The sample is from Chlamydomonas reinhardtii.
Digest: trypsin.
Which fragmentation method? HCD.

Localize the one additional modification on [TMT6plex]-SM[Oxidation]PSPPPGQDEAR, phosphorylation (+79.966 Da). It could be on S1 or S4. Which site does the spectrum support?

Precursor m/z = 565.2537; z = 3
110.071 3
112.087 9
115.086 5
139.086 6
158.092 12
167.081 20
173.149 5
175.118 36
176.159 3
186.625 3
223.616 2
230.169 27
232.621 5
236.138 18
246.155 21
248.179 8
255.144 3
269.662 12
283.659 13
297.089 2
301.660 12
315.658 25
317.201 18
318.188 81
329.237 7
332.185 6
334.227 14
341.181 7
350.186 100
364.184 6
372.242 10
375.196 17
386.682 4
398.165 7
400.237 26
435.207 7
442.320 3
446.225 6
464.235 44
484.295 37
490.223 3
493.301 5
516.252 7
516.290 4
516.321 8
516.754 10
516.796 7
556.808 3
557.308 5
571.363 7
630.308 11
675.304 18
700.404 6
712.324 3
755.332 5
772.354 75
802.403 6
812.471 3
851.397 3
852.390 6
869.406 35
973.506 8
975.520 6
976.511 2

The ions b1 at 317.201 and b2 at 464.235 fit S4 and not S1. S4 carries the modification: [TMT6plex]-SM[Oxidation]PS[Phospho]PPPGQDEAR.

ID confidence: confident
Ion assignments: 112.087 is imm R-NH3, 158.092 is y1-NH3, 175.118 is y1, 230.169 is tag ion, 246.155 is y2, 317.201 is b1, 375.196 is y3, 386.682 is y7^2+, 398.165 is int. PGQD, 400.237 is b2-CH4SO, 435.207 is y8^2+, 446.225 is b2-H2O, 464.235 is b2, 490.223 is y4, 630.308 is b4-H3PO4, 675.304 is y6, 755.332 is y7-NH3, 772.354 is y7, 851.397 is y8-H2O, 869.406 is y8